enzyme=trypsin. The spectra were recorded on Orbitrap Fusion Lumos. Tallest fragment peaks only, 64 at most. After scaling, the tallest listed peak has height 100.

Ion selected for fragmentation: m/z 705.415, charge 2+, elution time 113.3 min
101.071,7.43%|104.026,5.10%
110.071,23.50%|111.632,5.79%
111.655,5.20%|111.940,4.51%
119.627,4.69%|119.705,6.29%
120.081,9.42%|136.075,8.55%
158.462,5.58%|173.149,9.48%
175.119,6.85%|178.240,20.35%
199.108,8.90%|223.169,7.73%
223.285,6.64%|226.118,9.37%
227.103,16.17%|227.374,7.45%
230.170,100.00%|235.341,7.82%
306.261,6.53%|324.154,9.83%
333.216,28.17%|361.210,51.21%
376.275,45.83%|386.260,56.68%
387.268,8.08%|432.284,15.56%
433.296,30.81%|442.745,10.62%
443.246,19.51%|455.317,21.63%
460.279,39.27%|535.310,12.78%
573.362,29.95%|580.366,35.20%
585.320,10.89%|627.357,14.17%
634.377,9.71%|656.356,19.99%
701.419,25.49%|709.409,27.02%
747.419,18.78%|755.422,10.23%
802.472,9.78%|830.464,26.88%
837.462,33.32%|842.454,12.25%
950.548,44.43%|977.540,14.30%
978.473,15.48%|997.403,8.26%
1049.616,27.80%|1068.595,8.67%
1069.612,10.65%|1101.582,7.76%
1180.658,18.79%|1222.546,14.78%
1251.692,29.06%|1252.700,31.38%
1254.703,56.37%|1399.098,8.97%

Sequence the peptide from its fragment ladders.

The precursor ion at m/z 705.415 carries charge 2+, so its neutral mass is 1408.815 Da.

y ions read from the C-terminal end; the starting point is water plus a proton (19.018):
y1 376.275: +357.257 = K(+229.16)
y2 433.296: +57.021 = G
y3 580.366: +147.070 = F
y4 709.409: +129.043 = E
y5 837.462: +128.053 = Q
y6 950.548: +113.086 = L/I
y7 1049.616: +99.068 = V
How far from the last y ion to MH+? 360.21 = M with the terminal +229.16

With a proton (1.007) as the starting point, the b ladder from the N-terminus reads:
b1 361.210: +360.203 = M with the terminal +229.16
b2 460.279: +99.069 = V
b3 573.362: +113.083 = L/I
b4 701.419: +128.057 = Q
b5 830.464: +129.045 = E
b6 977.540: +147.076 = F
Gap between the last b ion and the whole peptide (MH+, less water): 414.27 = possibly G + K(+229.16)

The match is the peptide (+229.16)-MVLQEFGK(+229.16). Its calculated mass is 1408.815 Da. Caveat: nothing in these steps tells L from I.

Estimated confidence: 0.99
Assignments:
imm. Q 101.071
imm. F 120.081
cleaved tag 230.170
a(1) 333.216
b(1) 361.210
y(1) 376.275
a(2) 432.284
y(2) 433.296
b(2) 460.279
b(3) 573.362
y(3) 580.366
b(4) 701.419
y(4) 709.409
a(5) 802.472
b(5) 830.464
y(5) 837.462
y(6) 950.548
b(6) 977.540
y(7) 1049.616